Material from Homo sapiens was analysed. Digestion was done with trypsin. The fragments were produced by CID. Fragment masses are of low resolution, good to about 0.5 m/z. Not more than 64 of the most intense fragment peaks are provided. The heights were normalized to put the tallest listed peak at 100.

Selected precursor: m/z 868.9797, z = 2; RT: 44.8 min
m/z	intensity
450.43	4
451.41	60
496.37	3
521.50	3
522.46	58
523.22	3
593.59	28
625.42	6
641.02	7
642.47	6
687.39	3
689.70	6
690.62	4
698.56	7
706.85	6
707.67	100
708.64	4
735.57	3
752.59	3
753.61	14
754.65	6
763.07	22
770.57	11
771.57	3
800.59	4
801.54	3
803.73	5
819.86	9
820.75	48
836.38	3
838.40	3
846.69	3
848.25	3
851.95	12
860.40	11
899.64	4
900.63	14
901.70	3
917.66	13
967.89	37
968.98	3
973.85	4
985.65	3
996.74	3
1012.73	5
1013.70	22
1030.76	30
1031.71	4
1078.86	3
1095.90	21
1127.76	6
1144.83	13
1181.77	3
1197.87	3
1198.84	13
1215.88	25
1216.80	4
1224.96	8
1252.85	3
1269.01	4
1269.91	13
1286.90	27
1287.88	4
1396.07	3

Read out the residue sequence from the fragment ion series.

In neutral form, the 2+ precursor at m/z 868.9797 has a mass of 1735.945 Da.

y ladder from the C-terminus, baseline water + proton = 19.018:
y1 451.41: +432.39 = K(+304.21)
y2 522.46: +71.05 = A
y3 593.59: +71.13 = A
y4 707.67: +114.08 = N
y5 820.75: +113.08 = L/I
y6 967.89: +147.14 = F
y7 1095.90: +128.01 = Q
y8 1224.96: +129.06 = E
y10 1396.07: +171.11 = a gap that could be G + N
Interval from the last y ion to the full peptide (MH+): 340.88 = a gap, left open

b ladder, starting at 1.007 for a proton, read from the N-terminus:
b(n) 642.47: +641.46 = a gap, left open
b(n) 770.57: +128.10 = Q
b(n) 917.66: +147.09 = F
b(n) 1030.76: +113.10 = L/I
b(n) 1144.83: +114.07 = N
b(n) 1215.88: +71.05 = A
b(n) 1286.90: +71.02 = A
The last b ion falls 432.04 short of MH+ minus water, which corresponds to K(+304.21)

That gives [340.88 Da][171.11 Da]EQFLNAAK[+304.2071]; these steps do not settle the rest. Any L could be I.

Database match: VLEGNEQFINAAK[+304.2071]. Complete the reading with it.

The gap of 340.88 is VLE, calculated 341.195.
The gap of 171.11 is GN, calculated 171.064.
Calculated mass 1735.943 Da; observed 1735.945 Da.

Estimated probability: 0.99
Peak annotations:
m/z 451.41: y(1)
m/z 496.37: b(5)-NH3
m/z 522.46: y(2)
m/z 593.59: y(3)
m/z 625.42: b(6)-NH3
m/z 642.47: b(6)
m/z 698.56: y(10)++
m/z 707.67: y(4)
m/z 708.64: y(4) iso1
m/z 752.59: b(7)-H2O
m/z 753.61: b(7)-NH3
m/z 754.65: b(7)-NH3 iso1
m/z 763.07: y(11)++
m/z 770.57: b(7)
m/z 771.57: b(7) iso1
m/z 803.73: y(5)-NH3
m/z 819.86: y(12)++
m/z 820.75: y(5)
m/z 860.40: prec-H2O++
m/z 899.64: b(8)-H2O
m/z 900.63: b(8)-NH3
m/z 901.70: b(8)-NH3 iso1
m/z 917.66: b(8)
m/z 967.89: y(6)
m/z 968.98: y(6) iso1
m/z 1012.73: b(9)-H2O
m/z 1013.70: b(9)-NH3
m/z 1030.76: b(9)
m/z 1031.71: b(9) iso1
m/z 1078.86: y(7)-NH3
m/z 1095.90: y(7)
m/z 1127.76: b(10)-NH3
m/z 1144.83: b(10)
m/z 1197.87: b(11)-H2O
m/z 1198.84: b(11)-NH3
m/z 1215.88: b(11)
m/z 1216.80: b(11) iso1
m/z 1224.96: y(8)
m/z 1269.91: b(12)-NH3
m/z 1286.90: b(12)
m/z 1287.88: b(12) iso1
m/z 1396.07: y(10)